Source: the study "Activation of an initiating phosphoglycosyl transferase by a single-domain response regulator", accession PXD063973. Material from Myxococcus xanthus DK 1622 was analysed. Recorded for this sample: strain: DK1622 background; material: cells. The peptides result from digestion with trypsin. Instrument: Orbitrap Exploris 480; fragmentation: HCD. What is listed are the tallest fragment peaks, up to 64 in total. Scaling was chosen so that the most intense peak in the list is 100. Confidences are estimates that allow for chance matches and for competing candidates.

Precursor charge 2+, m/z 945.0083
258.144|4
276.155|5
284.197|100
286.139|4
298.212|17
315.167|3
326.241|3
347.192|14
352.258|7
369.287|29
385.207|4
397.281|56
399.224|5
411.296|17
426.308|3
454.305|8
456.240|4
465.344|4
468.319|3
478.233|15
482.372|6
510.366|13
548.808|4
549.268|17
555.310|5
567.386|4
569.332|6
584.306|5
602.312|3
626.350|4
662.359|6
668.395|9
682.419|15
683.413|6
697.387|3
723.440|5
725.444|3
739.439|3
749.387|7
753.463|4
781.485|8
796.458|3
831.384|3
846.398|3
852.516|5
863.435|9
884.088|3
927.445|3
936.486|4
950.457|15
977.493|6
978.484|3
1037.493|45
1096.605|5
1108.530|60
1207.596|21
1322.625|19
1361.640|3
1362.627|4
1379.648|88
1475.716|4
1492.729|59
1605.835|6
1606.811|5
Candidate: VALILGDVASSNSLAMAEK (confidence 99%)
Mods: none | Theoretical neutral mass: 1887.9976 Da | Cleavages seen: 15 of 18 | Source protein: Branched chain amino acid ABC transporter, periplasmic amino acid-binding protein (MXAN_6665, Q1CXU1) | Residues: 121-139 | Neutral mass: 1888.002 Da
Annotated peaks: 276.155 is y2 +EK, 347.192 is y3 +A, 478.233 is y4 +M, 549.268 is y5 +A, 662.359 is y6 +L, 749.387 is y7 +S, 863.435 is y8 +N, 950.457 is y9 +S, 1037.493 is y10 +S, 1108.530 is y11 +A, 1207.596 is y12 +V, 1322.625 is y13 +D, 1379.648 is y14 +G, 1492.729 is y15 +L, 284.197 is b3 +VAL, 397.281 is b4 +I, 510.366 is b5 +L, 567.386 is b6 +G, 682.419 is b7 +D, 781.485 is b8 +V, 852.516 is b9 +A, 258.144 is y2-H2O, 846.398 is y8-NH3, 1361.640 is y14-H2O, 1362.627 is y14-NH3, 1475.716 is y15-NH3, 369.287 is a4, 482.372 is a5, 936.486 is parent-NH3^2, 286.139 is internal-LGD, 298.212 is internal-ALI, 315.167 is internal-NSL, 385.207 is internal-LGDV, 399.224 is internal-ILGD, 411.296 is internal-ALIL